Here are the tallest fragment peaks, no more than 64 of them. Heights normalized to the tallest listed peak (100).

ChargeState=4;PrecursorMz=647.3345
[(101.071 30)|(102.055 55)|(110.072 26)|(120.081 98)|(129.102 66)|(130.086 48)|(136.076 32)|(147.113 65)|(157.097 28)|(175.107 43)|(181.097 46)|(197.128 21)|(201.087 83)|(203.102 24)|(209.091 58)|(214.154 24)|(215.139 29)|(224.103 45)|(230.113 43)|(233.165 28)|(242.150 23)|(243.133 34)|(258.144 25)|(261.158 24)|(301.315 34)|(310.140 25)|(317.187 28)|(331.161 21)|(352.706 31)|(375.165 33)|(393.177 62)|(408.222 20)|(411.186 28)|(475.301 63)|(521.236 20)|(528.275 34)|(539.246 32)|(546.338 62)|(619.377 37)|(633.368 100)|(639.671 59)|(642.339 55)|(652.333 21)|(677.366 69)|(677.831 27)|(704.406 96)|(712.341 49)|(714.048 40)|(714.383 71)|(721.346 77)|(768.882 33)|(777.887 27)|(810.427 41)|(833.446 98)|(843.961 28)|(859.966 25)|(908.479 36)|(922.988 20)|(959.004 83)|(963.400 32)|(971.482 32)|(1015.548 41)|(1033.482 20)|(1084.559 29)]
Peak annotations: y1 +K at 147.11, y4 +ATR at 475.30, y5 +A at 546.34, y6 +S at 633.37, y6^2+ at 317.19, y7 +A at 704.41, y7^2+ at 352.71, y8 +E at 833.45, y15^2+ at 843.96, y16^2+ +E at 908.48, y17^2+ +T at 959.00, y17^3+ at 639.67, y18^2+ +I at 1015.55, y18^3+ at 677.37, y1-H2O at 129.10, y1-NH3 at 130.09, y8-H2O^2+ at 408.22, b2-H2O at 209.09, b3-H2O at 310.14, b4-H2O at 411.19, b5-H2O at 539.25, b6-H2O at 652.33, a1 at 102.06, internal-TT-CO at 175.11, internal-IT-H2O at 197.13, internal-EA at 201.09, internal-TT at 203.10, internal-QI-CO at 214.15, internal-IT at 215.14, internal-TQ at 230.11, internal-QI at 242.15, internal-LE at 243.13, internal-TTQ at 331.16, Q immonium at 101.07
Ranked matches: {"EPTTQITEEVRDQLLEASAATRK": "90%"}
Modified residues: none; Chemical formula: C108H184N32O41; Calculated mass: 2585.3297 Da; Precursor mass error: -8.0 ppm; Explained intensity: 58%; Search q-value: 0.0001; Protein match: Inositol 1,4,5-trisphosphate-gated calcium channel ITPR1 (Itpr1, P11881); Species: Mus musculus

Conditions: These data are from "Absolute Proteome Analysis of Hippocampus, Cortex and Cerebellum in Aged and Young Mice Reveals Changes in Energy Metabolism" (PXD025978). The sample was sourced from Mus musculus. Recorded for this sample: strain: C57BL/10J; extract: SDS lysate, MED FASP LysC and trypsin digest. The proteins underwent trypsin digestion. The measurements used Q Exactive HF as the mass spectrometer and HCD for fragmentation.